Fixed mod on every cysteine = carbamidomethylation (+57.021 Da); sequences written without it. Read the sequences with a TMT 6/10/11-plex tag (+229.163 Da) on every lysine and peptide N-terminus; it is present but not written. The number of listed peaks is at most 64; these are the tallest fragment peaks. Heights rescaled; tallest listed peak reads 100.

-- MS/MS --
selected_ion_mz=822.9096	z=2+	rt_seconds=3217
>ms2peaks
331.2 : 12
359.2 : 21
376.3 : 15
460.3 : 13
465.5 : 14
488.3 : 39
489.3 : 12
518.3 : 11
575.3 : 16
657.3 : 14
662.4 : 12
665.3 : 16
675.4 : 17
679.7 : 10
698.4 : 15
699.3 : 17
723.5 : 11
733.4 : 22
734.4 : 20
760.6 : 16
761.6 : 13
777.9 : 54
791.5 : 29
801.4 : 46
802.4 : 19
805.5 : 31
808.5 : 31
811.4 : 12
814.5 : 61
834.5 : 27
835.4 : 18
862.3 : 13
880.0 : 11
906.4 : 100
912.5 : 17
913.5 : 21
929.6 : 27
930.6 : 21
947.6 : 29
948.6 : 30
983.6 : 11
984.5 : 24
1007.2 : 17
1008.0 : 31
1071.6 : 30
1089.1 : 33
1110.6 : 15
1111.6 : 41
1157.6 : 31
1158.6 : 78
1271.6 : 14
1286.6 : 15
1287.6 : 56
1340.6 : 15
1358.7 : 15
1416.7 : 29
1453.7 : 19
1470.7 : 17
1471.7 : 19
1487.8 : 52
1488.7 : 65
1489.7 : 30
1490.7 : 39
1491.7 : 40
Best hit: EESSATIYCSIR - very strong, 99%
Calculated mass: 1643.8028 Da | Share of listed intensity explained: 25% | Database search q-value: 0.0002 | From protein: T-lymphocyte surface antigen Ly-9 (LY9, Q9HBG7) | Species: Homo sapiens | Order not fixed by the main ion series: C9-I11
Peak annotations: 698.4 is y5; 811.4 is y6; 912.5 is y7; 983.6 is y8; 1157.6 is y10; 1286.6 is y11; 359.2 is b1; 488.3 is b2; 575.3 is b3; 662.4 is b4; 733.4 is b5; 834.5 is b6; 947.6 is b7; 1110.6 is b8; 1470.7 is b11; 518.3 is y4-NH3; 929.6 is b7-H2O; 331.2 is a1; 460.3 is a2; 489.3 is b2 iso1; 835.4 is b6 iso1; 930.6 is b7-H2O iso1

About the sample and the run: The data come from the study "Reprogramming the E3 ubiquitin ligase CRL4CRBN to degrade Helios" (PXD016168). The sample material stems from Homo sapiens. Experimental condition: run type: fraction series; strain: Jurkat; material: cells; health: T-cell acute lymphoblastic leukemia cell line; time: 4 hours; tmt channels: vehicle (DMSO) x3, ALV1 1 µM, ALV2 1 µM; fraction: 24. Protein digestion was performed with trypsin. Spectra were recorded on Orbitrap Fusion Lumos using CID fragmentation. Fragment tolerance: 0.5 m/z.